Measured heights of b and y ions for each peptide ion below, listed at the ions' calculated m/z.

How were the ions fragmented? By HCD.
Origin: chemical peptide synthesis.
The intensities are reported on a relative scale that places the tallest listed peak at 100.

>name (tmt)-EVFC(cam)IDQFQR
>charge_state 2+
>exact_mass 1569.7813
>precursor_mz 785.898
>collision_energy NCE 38
175.119:49 y1
303.178:13 y2
359.213:87 b1
450.246:7 y3
458.281:45 b2
578.305:100 y4
605.350:41 b3
693.331:9 y5
765.380:46 b4
806.416:6 y6
878.464:11 b5
966.446:9 y7
993.491:42 b6
1113.515:16 y8
1121.550:13 b7
1212.583:13 y9
$$$$

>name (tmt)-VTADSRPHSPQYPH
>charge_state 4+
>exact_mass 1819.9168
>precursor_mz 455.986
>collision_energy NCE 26
156.077:21 y1
253.130:16 y2
321.156:67 y5(2+)
329.239:4 b1
364.672:19 y6(2+)
365.203:17 b8(3+)
394.214:24 b9(3+)
402.532:100 y10(3+)
416.193:8 y3
426.565:2 b10(3+)
430.245:2 b6(2+)
430.286:4 b2
469.251:10 b11(3+)
478.772:4 b7(2+)
481.728:1 y8(2+)
501.323:4 b3
523.605:5 b12(3+)
544.251:5 y4
547.301:49 b8(2+)
555.956:3 b13(3+)
590.817:38 b9(2+)
603.294:2 y10(2+)
616.350:78 b4
641.304:22 y5
660.808:3 y11(2+)
703.382:6 b5
728.336:2 y6
784.905:5 b12(2+)
$$$$

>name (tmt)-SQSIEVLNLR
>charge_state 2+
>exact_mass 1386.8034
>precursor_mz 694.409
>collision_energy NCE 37
175.119:100 y1
288.203:16 y2
317.202:26 b1
402.246:7 y3
445.261:17 b2
515.330:15 y4
532.293:29 b3
614.398:26 y5
645.377:22 b4
743.441:9 y6
774.419:72 b5
856.525:6 y7
873.488:36 b6
943.557:13 y8
986.572:12 b7
1071.616:8 y9
1100.615:10 b8
1213.699:11 b9
$$$$

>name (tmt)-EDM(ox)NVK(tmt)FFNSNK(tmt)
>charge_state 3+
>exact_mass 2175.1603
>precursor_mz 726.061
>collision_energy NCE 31
359.213:33 b1
474.240:100 b2
577.351:67 y3
596.326:67 b6(2+)
669.860:33 b7(2+)
671.898:67 y7(2+)
691.394:67 y4
743.394:33 b8(2+)
838.462:67 y5
851.971:67 y10(2+)
985.530:67 y6
$$$$

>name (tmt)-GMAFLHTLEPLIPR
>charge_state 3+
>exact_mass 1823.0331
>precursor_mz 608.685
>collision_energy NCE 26
175.119:3 y1
272.172:9 y2
298.200:3 y5(2+)
385.256:2 y3
443.744:71 b6(2+)
489.269:5 b3
494.268:83 b7(2+)
498.340:2 y4
538.317:30 y9(2+)
550.810:23 b8(2+)
594.859:3 y10(2+)
595.393:95 y5
615.331:100 b9(2+)
636.338:24 b4
663.858:3 b10(2+)
720.400:7 b11(2+)
724.435:38 y6
749.422:65 b5
776.942:7 b12(2+)
825.468:1 b13(2+)
837.519:46 y7
886.481:4 b6
938.567:55 y8
1075.626:6 y9
$$$$

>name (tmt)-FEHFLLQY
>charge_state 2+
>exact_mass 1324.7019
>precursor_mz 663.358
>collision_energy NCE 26
182.081:2 y1
310.140:24 y2
377.239:1 b1
395.708:64 b4(2+)
423.224:9 y3
452.250:100 b5(2+)
506.281:7 b2
508.792:69 b6(2+)
536.308:2 y4
572.821:89 b7(2+)
643.340:33 b3
683.376:2 y5
790.409:33 b4
903.493:54 b5
1016.577:55 b6
1144.635:1 b7
$$$$

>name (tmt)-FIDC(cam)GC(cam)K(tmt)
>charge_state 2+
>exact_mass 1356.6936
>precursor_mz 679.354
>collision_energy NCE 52
376.276:24 y1
377.239:100 b1
490.323:13 b2
536.306:7 y2
593.328:10 y3
605.350:21 b3
753.359:12 y4
868.385:3 y5
$$$$

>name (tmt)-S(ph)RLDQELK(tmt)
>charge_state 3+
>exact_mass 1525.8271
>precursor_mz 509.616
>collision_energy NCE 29
245.184:2 y2(2+)
277.138:12 b2(2+)
333.681:8 b3(2+)
373.734:2 y4(2+)
376.276:45 y1
391.194:100 b4(2+)
397.169:5 b1
455.223:15 b5(2+)
489.360:49 y2
519.745:26 b6(2+)
565.840:7 y7(2+)
576.287:7 b7(2+)
618.402:16 y3
746.461:47 y4
781.381:1 b4
861.488:6 y5
974.572:2 y6
$$$$